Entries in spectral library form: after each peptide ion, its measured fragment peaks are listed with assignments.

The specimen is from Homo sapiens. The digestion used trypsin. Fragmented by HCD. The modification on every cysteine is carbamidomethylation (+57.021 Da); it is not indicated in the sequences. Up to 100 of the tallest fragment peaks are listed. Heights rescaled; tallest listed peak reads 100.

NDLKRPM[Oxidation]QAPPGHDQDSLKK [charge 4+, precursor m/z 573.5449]
127.087 4
129.102 100 y1-H2O
130.086 26 y1-NH3
143.118 4
147.113 35 y1
158.093 3
171.113 4
175.119 9
184.071 9
185.056 7
201.124 6 internal SL
202.082 13 a2
216.135 5
226.119 3
230.077 28 b2
242.187 5 internal LK
244.093 5 internal DQ
246.155 19
252.135 8 internal PPG
275.207 12 y2
283.070 3
305.669 3 b5-NH3++
315.166 9 a3
326.133 2 b3-NH3
333.177 2
343.161 6 b3
364.697 3
375.241 4
388.291 4 y3
389.239 2
407.878 3 y11+++
421.238 4
426.229 3
441.751 4
444.187 4 internal PM[Oxidation]QA
475.322 7 y4
477.242 3 y8-NH3++
489.192 3
504.219 8 internal PPGHD
504.254 2
519.746 3
529.283 5
535.771 4 b9++
544.791 4
545.287 4
549.266 4
555.606 4 y15+++
556.308 4
562.789 9 y10++
570.299 3
584.297 4 b10++
586.638 4
590.347 3 y5
602.304 4 y11-H2O++
606.949 4
607.969 4
610.325 5 b5-NH3
611.314 26 y11++
627.348 2 b5
629.336 4
630.821 10
639.324 3
650.245 4
650.325 7
661.334 2 b12++
664.383 4
687.319 3
700.393 3 y6-H2O
701.378 4 y6-NH3
705.035 4
708.301 3
718.409 8 y6
728.378 6
730.366 4
747.299 7
762.880 3
774.200 2
816.316 6
829.387 4
833.436 13 y7
834.426 6
837.893 5
841.459 7
871.428 3
890.128 3
908.907 4
925.401 3
928.940 4
943.419 4 b17-H2O++
947.406 7
970.483 4 y8
996.462 3
1000.456 2 b18-NH3++
1070.519 4
1124.568 13 y10
1125.550 4
1221.592 4
1465.744 3
1875.736 4
1890.049 2
Probability correct: 99%

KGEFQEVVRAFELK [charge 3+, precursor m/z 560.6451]
101.071 4 Q immonium
101.108 7 a1
102.055 11 E immonium
110.072 3
120.081 48 F immonium
129.102 100 y1-H2O
130.086 48 y1-NH3
136.076 5
141.102 3
147.113 69 y1
169.097 5 b2-NH3
185.165 86
186.124 4 b2
187.071 3 internal GE
187.144 5
198.149 3
199.180 4
201.123 3
213.160 25
215.139 3
233.165 23
240.135 4
242.186 7 y2-H2O
258.145 8
260.197 55 y2
261.160 10
276.133 4 internal FQ
276.159 6
297.155 3 b3-H2O
298.138 4 b3-NH3
315.166 4 b3
334.140 2 internal GEF
347.191 8
371.227 3 y3-H2O
389.237 3 y3
462.241 3 b4
481.298 4 y8++
504.254 3 internal RAFE
537.294 5 b9++
540.295 5
547.313 3
549.302 3
554.639 3 precursor-H2O+++
554.967 47 precursor-NH3+++
558.811 3
564.294 3 b10-NH3++
572.810 4 b10++
596.308 3
603.326 3
604.817 16
607.339 3 y5
609.844 5 y10++
632.346 6
637.832 4 b11-NH3++
646.345 10 b11++
661.359 27
666.352 4
683.379 13 y11++
688.359 3
696.869 11
701.863 3 b12-H2O++
702.353 17 b12-NH3++
710.865 60 b12++
719.333 5 b6
725.897 3
726.386 5
734.893 100
747.902 9 y12++
753.409 8
758.894 5 b13-NH3++
763.453 4 y6
767.406 19 b13++
767.907 21 y13-NH3++
776.412 59 y13++
781.403 3
791.434 10
818.408 3 b7
831.436 4
845.486 2 y7-NH3
862.523 4 y7
933.481 3
959.495 3
961.588 4 y8
965.537 3
1009.511 3
1062.534 3
1079.582 4
1090.628 6 y9
1106.563 6
1122.592 4
1165.620 2
1193.633 9
1208.628 8
1218.689 3 y10
1219.670 3
1292.627 12
1294.650 4
1322.679 11
1405.714 4
1406.699 4
Probability correct: 99%